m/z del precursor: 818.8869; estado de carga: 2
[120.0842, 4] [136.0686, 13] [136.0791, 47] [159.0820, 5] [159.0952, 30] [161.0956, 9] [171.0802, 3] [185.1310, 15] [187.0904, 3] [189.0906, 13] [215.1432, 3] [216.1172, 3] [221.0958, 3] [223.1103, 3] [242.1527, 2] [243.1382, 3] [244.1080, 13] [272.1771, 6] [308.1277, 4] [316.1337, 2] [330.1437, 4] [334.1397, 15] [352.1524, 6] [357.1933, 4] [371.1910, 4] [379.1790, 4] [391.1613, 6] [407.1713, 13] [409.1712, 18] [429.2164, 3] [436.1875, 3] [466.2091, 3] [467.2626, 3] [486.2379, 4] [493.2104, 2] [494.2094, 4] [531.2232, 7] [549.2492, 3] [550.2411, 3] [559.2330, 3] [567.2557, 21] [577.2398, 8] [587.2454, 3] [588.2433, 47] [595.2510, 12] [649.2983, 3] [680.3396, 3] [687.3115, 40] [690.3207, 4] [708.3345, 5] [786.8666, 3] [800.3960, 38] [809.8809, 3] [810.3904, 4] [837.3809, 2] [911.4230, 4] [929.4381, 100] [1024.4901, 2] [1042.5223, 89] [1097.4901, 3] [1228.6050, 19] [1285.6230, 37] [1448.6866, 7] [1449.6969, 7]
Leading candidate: TSYGWIEIVGC[+57.0215]ADR[+10.0083]
Estimated confidence: 0.99
Elemental formula: C65[13C]6H107N15[15N]4O23S
Theoretical neutral mass: 1635.7591 Da
Bond coverage: 10 of 13
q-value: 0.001
Order not shown by the fragments: T1-S2, A12-R14
Peak labels: y_8+ at 929.4381; y_9+ at 1042.5223; y_5+ at 588.2433; y_6+ at 687.3115; y_7+ at 800.3960; y_11+ at 1285.6230; a_5+ at 567.2557; y_10+ at 1228.6050; b_4+ at 409.1712; b_3-H2O+ at 334.1397; int(YGW) at 407.1713; int(GW) at 244.1080; b_5+ at 595.2510; b_5-H2O+ at 577.2398; y_12+ iso1 at 1449.6969; y_12+ at 1448.6866; y_4+ at 531.2232; b_4-H2O+ at 391.1613; b_3+ at 352.1524; b_6+ at 708.3345; int(GWI) at 357.1933; y_3+ at 371.1910; y_8-H2O+ at 911.4230; int(SYG) at 308.1277; int(GWIE) at 486.2379; precursor-H2O++ iso1 at 810.3904; int(SYGW) at 494.2094; b_6-H2O+ at 690.3207; int(IE) at 243.1382; int(YG) at 221.0958; a_6+ at 680.3396; int(WIE) at 429.2164; int(GW-CO) at 216.1172; precursor-H2O++ at 809.8809; int(IE-CO) at 215.1432; b_7+ at 837.3809

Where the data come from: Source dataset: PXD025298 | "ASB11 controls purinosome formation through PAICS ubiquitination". Sample organism: Homo sapiens. SILAC-labelled (Arg10/Lys6 vs light) human kidney cells treated with 1 mM MG132 for 16 h; urea lysis, Lys-C/trypsin digestion, anti-K-ε-GG ubiquitin remnant enrichment, nanoLC-MS/MS on Orbitrap Elite. Experimental condition: material: kidney cells; treatment: proteasome inhibitor MG132; dose: 1 mM; time: 16 hours; medium: SILAC DMEM with 10% dialyzed fetal bovine serum; extract: K-ε-GG ubiquitin remnant peptide enrichment; method: SILAC (heavy Arg10/Lys6 vs light), Orbitrap Elite; silac mix: ASB11 overexpression (heavy) vs empty vector (light). The digest was prepared with trypsin. Fragment ions were generated by HCD.